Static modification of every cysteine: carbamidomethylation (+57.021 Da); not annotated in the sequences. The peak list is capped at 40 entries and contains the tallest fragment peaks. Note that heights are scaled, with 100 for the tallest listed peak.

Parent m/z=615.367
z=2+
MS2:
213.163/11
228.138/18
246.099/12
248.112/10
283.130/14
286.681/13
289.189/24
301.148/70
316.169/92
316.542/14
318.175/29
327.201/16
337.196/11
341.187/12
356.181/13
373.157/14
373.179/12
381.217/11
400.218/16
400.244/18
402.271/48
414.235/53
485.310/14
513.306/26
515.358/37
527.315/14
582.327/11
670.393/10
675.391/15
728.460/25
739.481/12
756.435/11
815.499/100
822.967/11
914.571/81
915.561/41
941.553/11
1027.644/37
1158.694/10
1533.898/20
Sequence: AMLVSNVLLAAK, 0.99
PTMs: none | Calculated mass: 1228.7213 Da | Intensity explained: 54% | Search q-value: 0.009 | Protein: C-1-tetrahydrofolate synthase, mitochondrial (MIS1, P09440) | Location: 310-321 | Protein's organism: Saccharomyces cerevisiae | Observed mass: 1228.719 Da | Order taken from the database: N6-V7, A10-K12
Assignments: 815.499 is y8, 316.169 is b3, 914.571 is y9, 414.235 is int LVSN, 402.271 is y4, 1027.644 is y10, 515.358 is y5, 728.460 is y7, 289.189 is y3, 327.201 is int NVL, 400.218 is int VSNV, 941.553 is b9, 1158.694 is y11

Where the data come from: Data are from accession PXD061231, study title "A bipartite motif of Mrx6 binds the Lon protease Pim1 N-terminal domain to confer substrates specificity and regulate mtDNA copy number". The sample was taken from Saccharomyces cerevisiae. Conditions of this sample: material: mitochondria. Proteins were subjected to digestion with trypsin. The peptides were measured on impact II. Charge deconvolution was applied to those fragments whose charge was readable.